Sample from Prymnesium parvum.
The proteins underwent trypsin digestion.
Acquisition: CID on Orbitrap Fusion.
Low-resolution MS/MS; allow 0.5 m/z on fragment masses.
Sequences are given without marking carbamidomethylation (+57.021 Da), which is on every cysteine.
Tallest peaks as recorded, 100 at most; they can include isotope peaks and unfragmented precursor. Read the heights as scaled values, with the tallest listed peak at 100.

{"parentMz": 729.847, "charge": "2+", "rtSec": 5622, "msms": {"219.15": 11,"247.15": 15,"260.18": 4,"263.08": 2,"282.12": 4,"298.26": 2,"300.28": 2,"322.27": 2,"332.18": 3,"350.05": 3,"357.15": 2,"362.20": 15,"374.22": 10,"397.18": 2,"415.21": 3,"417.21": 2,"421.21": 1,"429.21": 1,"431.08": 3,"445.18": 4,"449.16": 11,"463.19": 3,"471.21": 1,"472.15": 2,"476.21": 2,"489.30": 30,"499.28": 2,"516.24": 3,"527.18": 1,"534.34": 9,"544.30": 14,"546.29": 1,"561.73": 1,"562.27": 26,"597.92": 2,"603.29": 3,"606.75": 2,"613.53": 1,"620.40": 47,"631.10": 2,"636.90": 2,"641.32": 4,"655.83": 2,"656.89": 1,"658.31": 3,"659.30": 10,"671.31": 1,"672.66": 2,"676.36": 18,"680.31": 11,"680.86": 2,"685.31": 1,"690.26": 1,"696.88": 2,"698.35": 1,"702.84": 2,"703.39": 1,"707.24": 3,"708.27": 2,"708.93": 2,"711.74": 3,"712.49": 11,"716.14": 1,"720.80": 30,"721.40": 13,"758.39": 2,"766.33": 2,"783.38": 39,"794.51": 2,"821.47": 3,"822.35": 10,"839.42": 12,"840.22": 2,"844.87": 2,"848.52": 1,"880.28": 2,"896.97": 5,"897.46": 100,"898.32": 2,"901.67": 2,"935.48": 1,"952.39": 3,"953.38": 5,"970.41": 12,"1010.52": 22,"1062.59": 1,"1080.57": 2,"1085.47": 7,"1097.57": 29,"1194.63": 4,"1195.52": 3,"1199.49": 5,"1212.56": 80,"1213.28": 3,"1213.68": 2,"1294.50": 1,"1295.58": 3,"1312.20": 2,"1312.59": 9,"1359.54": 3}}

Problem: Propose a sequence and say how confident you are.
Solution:
- VFDSLNYMDNLK, 99%

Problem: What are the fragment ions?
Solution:
- y(2), 260.18
- y(3), 374.22
- y(4), 489.30
- y(5), 620.40
- y(6), 783.38
- y(7), 897.46
- y(8), 1010.52
- y(9), 1097.57
- y(10), 1212.56
- y(11), 1359.54
- y(11)^2, 680.31
- b(2), 247.15
- b(3), 362.20
- b(4), 449.16
- b(5), 562.27
- b(6), 676.36
- b(7), 839.42
- b(8), 970.41
- b(9), 1085.47
- b(10), 1199.49
- b(11), 1312.59
- y(5)-NH3, 603.29
- y(9)-NH3, 1080.57
- y(10)-H2O, 1194.63
- b(4)-H2O, 431.08
- b(5)-H2O, 544.30
- b(6)-H2O, 658.31
- b(6)-NH3, 659.30
- b(7)-H2O, 821.47
- b(7)-NH3, 822.35
- b(8)-H2O, 952.39
- b(8)-NH3, 953.38
- b(11)-NH3, 1295.58
- a(2), 219.15
- a(5), 534.34
- parent-H2O^2, 720.80
- y(7)+i, 898.32

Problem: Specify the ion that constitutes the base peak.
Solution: m/z 897.46 represents y(7), namely the last 7 residues (NYMDNLK), charge 1+.

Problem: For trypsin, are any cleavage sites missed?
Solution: No site was missed.

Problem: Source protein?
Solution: Pyruvate carboxylase (AB1Y20_000691, A0AB34K658), residues 693 to 704.

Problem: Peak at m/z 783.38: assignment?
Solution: Identity of m/z 783.38: y(6) - the last 6 residues (YMDNLK), charge 1+.